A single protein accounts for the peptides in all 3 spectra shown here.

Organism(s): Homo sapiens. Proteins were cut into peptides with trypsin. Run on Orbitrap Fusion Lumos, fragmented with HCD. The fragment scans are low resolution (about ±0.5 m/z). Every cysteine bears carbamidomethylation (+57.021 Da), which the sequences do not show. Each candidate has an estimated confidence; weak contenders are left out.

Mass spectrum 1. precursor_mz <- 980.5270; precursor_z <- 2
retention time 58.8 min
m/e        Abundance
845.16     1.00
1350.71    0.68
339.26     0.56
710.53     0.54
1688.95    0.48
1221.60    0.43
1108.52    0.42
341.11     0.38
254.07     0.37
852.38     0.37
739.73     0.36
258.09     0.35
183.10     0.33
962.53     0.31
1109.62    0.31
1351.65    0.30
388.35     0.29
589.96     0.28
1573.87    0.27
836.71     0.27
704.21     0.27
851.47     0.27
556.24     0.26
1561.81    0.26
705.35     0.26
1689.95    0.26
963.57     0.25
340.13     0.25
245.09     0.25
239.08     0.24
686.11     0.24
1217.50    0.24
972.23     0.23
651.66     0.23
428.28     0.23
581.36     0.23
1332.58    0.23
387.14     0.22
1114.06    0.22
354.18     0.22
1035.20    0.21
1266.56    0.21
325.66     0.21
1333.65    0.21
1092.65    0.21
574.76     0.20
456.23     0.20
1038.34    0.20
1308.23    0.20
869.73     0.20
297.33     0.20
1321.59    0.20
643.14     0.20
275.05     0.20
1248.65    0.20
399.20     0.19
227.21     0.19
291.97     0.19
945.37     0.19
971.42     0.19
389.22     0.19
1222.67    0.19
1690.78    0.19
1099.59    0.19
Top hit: ASIPLKELEQFNSDIQK
ID confidence: 99%
Assignments: 254.07: b(3)-H2O+, 258.09: y(2)-NH3+, 275.05: y(2)+, 388.35: y(3)+, 704.21: y(6)+, 739.73: y(12)++ or b(7)+, 845.16: y(14)++, 851.47: y(7)+, 852.38: b(8)+, 945.37: y(16)++, 971.42: prec-H2O++, 1092.65: b(10)-NH3+, 1108.52: y(9)+, 1221.60: y(10)+, 1222.67: y(10)+ 13C, 1332.58: y(11)-H2O+, 1333.65: y(11)-H2O+ 13C, 1350.71: y(11)+, 1351.65: y(11)+ 13C, 1573.87: y(13)-H2O+, 1688.95: y(14)+, 1689.95: y(14)+ 13C

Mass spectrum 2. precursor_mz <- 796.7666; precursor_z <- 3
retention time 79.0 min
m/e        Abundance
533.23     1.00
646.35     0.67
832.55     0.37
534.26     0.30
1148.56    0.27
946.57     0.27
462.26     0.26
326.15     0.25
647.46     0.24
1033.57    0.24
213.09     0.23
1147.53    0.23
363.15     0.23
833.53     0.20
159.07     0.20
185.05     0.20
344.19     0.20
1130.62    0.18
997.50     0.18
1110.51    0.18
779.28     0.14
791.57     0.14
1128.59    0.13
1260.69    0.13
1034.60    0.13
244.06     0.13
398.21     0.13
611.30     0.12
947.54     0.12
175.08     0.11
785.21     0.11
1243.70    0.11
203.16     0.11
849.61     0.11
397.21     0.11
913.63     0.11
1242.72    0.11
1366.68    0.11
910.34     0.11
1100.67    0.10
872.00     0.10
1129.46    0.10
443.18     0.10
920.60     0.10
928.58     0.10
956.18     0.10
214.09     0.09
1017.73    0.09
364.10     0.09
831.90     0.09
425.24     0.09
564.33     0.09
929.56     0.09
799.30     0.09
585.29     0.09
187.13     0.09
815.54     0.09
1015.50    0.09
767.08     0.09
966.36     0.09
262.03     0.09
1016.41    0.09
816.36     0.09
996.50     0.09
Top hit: ETLVEDKLSLLNSNWIAVTSR
ID confidence: 99%
Assignments: 159.07: imm W, 175.08: y(1)+, 203.16: a(2)+, 213.09: b(2)-H2O+, 262.03: y(2)+, 326.15: b(3)-H2O+, 344.19: b(3)+, 363.15: y(3)+, 425.24: b(4)-H2O+, 443.18: b(4)+, 462.26: y(4)+, 533.23: y(5)+, 534.26: y(5)+ 13C, 646.35: y(6)+, 647.46: y(6)+ 13C, 832.55: y(7)+, 833.53: y(7)+ 13C, 872.00: b(15)++, 928.58: b(8)+ or b(16)++, 946.57: y(8)+, 947.54: y(8)+ 13C, 997.50: b(9)-H2O+, 1015.50: b(9)+, 1033.57: y(9)+, 1034.60: y(9)+ 13C, 1128.59: b(10)+, 1129.46: b(10)+ 13C, 1147.53: y(10)+, 1260.69: y(11)+

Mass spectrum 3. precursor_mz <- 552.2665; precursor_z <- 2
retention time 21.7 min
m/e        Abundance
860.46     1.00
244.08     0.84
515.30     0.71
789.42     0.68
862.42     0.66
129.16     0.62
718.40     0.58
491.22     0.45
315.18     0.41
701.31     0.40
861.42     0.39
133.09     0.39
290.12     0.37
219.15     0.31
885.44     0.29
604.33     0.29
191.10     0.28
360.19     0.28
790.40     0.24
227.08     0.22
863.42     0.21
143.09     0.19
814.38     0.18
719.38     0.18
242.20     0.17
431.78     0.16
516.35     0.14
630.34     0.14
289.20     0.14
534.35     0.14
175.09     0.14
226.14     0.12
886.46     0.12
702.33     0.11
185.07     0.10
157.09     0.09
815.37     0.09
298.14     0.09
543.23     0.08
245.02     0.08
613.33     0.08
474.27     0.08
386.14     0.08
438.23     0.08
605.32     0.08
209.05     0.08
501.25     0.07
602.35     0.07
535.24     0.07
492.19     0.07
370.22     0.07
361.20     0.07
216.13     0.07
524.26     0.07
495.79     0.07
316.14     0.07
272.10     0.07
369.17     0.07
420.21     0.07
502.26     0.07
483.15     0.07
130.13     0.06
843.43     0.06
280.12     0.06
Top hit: DQAANLMANR
ID confidence: 99%
Assignments: 157.09: y(1)-H2O+, 175.09: y(1)+, 216.13: a(2)+, 226.14: b(2)-H2O+, 227.08: b(2)-NH3+, 244.08: b(2)+, 272.10: y(2)-NH3+, 289.20: y(2)+, 298.14: b(3)-NH3+, 315.18: b(3)+, 360.19: y(3)+, 361.20: y(3)+ 13C, 369.17: b(4)-NH3+, 386.14: b(4)+, 474.27: y(4)-NH3+, 483.15: b(5)-NH3+, 491.22: y(4)+, 492.19: y(4)+ 13C, 543.23: prec-H2O++, 604.33: y(5)+, 605.32: y(5)+ 13C, 613.33: b(6)+, 718.40: y(6)+, 719.38: y(6)+ 13C, 789.42: y(7)+, 790.40: y(7)+ 13C, 843.43: y(8)-NH3+, 860.46: y(8)+, 861.42: y(8)+ 13C

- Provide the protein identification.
  Dystrophin (DMD, P11532).